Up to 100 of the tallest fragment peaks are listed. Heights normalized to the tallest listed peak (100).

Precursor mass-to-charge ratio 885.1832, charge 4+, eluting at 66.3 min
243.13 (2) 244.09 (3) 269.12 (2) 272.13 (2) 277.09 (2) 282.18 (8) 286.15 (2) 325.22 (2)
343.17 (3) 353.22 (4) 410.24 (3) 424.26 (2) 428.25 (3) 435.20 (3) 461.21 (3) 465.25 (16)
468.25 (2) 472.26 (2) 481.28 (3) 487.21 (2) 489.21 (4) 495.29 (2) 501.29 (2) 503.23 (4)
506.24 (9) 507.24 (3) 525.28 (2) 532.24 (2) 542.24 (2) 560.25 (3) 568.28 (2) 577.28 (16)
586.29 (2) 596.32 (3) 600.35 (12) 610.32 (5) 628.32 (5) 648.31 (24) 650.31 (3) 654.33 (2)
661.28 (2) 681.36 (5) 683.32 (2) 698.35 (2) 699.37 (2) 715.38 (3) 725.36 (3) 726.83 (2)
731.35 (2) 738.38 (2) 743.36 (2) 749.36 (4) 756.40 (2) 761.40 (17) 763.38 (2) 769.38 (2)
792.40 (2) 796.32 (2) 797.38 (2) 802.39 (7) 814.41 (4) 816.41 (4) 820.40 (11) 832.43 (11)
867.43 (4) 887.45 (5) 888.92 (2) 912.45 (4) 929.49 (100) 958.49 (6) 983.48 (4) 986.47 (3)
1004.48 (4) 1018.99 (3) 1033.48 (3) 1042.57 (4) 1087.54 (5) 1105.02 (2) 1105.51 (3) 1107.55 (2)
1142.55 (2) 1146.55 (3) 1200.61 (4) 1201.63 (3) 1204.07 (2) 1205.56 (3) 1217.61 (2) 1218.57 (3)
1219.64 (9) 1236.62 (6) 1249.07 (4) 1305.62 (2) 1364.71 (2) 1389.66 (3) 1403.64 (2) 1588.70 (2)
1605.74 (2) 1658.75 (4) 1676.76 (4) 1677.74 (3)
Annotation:
  929.49 y9
  648.31 y6
  761.40 y7
  577.28 y5
  465.25 y9(2+)
  832.43 y8
  820.40 b9
  506.24 y4
  282.18 internal ALP
  802.39 b9-18
  1004.48 b11
  353.22 internal ALPA
  1042.57 y10
  983.48 b19(2+)
  503.23 internal PGGGYA
  489.21 y4-17
  912.45 y9-17
  814.41 y8-18
  749.36 b8
  560.25 y5-17
  435.20 y3
  1105.51 b22(2+) isotope
  986.47 b11-18
  1018.99 b20(2+)
  244.09 internal AGD
  1204.07 b24-18(2+)
  792.40 a9
  731.35 b8-18
  568.28 b7-18
  472.26 b5
  286.15 y2-18
  424.26 internal PAIAA
  269.12 internal GPGG
  495.29 internal PAIAAA
  586.29 b7
  1105.02 b22(2+)
Candidate peptides: {"FLGPGGGYAPSPEADWHLLAGDESALPAIAAAMER": "90%"}
Modified residues: none | Monoisotopic mass: 3536.7035 Da | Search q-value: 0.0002 | Precursor neutral mass: 3536.704 Da | Order not fixed by the main ion series: F1-G5, P10-S11, P12-L19, G21-D22, E23-A25, M33-R35

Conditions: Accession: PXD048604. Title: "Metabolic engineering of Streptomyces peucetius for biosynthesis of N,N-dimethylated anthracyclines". Source species: Streptomyces peucetius subsp. caesius. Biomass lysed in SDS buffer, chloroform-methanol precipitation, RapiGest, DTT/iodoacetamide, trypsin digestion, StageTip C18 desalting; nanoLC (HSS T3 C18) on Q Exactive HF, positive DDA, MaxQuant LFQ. Enzymatic digestion was performed using trypsin. Instrument = Q Exactive HF; fragmentation = HCD.